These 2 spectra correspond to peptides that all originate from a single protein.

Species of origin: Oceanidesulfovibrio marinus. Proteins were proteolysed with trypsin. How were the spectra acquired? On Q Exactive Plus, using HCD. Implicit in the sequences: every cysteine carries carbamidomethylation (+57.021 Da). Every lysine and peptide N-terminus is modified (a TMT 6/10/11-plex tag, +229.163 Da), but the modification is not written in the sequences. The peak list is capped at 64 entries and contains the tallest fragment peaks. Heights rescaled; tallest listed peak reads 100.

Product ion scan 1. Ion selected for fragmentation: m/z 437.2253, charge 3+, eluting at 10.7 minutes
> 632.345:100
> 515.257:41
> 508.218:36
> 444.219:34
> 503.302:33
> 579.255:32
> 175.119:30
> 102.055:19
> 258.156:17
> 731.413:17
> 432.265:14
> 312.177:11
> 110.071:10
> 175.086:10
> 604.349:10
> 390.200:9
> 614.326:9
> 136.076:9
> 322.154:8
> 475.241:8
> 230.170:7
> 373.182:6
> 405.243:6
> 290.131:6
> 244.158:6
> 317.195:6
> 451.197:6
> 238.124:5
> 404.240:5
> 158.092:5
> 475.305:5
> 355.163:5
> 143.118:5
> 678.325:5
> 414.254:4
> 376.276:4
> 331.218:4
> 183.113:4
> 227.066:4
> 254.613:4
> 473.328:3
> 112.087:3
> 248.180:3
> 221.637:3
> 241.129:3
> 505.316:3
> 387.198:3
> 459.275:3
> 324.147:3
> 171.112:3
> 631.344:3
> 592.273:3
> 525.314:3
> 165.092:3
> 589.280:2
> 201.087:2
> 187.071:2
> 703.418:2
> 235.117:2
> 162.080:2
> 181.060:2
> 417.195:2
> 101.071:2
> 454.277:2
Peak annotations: 175.12 (y1 +R) | 322.15 (y2 +M(ox)) | 451.20 (y3 +E) | 508.22 (y4 +G) | 254.61 (y4 2+) | 579.26 (y5 +A) | 290.13 (y5 2+) | 678.33 (y6 +V) | 331.22 (b1 +T) | 432.27 (b2 +T) | 503.30 (b3 +A) | 632.35 (b4 +E) | 731.41 (b5 +V) | 158.09 (y1-NH3) | 258.16 (y2-CH4SO) | 387.20 (y3-CH4SO) | 444.22 (y4-CH4SO) | 515.26 (y5-CH4SO) | 614.33 (y6-CH4SO) | 414.25 (b2-H2O) | 475.31 (a3) | 604.35 (a4) | 703.42 (a5) | 143.12 (VA-CO internal) | 171.11 (VA internal) | 187.07 (GE internal) | 201.09 (AE internal) | 102.06 (imm. E) | 112.09 (imm. R-NH3) | 230.17 (whole tag)
Proposed sequence: TTAEVAGEM(ox)R
Probability correct: 99%

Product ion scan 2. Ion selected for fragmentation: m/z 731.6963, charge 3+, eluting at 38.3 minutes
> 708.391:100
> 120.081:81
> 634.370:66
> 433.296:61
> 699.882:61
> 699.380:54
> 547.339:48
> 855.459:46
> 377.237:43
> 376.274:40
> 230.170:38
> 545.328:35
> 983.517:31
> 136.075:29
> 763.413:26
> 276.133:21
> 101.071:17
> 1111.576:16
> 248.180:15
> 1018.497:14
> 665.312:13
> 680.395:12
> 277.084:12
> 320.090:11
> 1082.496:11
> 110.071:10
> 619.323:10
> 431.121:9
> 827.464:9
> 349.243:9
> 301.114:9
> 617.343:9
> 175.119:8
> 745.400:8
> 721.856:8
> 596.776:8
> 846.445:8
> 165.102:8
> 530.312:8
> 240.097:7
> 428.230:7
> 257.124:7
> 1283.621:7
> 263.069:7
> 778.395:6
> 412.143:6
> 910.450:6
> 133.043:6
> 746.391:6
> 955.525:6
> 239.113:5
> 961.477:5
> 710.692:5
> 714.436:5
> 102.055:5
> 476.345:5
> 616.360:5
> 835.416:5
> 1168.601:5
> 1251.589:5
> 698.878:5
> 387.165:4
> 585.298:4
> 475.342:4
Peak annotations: 376.27 (y1 +K) | 433.30 (y2 +G) | 547.34 (y3 +N) | 634.37 (y4 +S) | 763.41 (y5 +E) | 910.45 (y6 +M(ox)) | 1082.50 (y8 +GD) | 377.24 (b1 +F) | 545.33 (b3 +PA) | 708.39 (b4 +Y) | 855.46 (b5 +F) | 983.52 (b6 +Q) | 1111.58 (b7 +Q) | 1168.60 (b8 +G) | 1283.62 (b9 +D) | 530.31 (y3-NH3) | 616.36 (y4-H2O) | 617.34 (y4-NH3) | 745.40 (y5-H2O) | 746.39 (y5-NH3) | 846.45 (y6-CH4SO) | 961.48 (y7-CH4SO) | 1018.50 (y8-CH4SO) | 596.78 (y9-H2O 2+) | 349.24 (a1) | 680.40 (a4) | 827.46 (a5) | 955.53 (a6) | 257.12 (QQ internal) | 263.07 (DM(ox) internal) | 276.13 (FQ internal) | 277.08 (M(ox)E internal) | 301.11 (QGD internal) | 320.09 (GDM(ox) internal) | 101.07 (imm. Q) | 102.06 (imm. E) | 120.08 (imm. F) | 136.08 (imm. Y) | 230.17 (whole tag)
Proposed sequence: FPAYFQQGDM(ox)ESNGK
Probability correct: 99%

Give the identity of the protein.
Glucose-6-phosphate isomerase (pgi, A0ABX6NKC6).

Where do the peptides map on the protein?
FPAYFQQGDMESNGK (346-360), TTAEVAGEMR (437-446).

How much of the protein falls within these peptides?
covered=25; length=552 residues; coverage=5%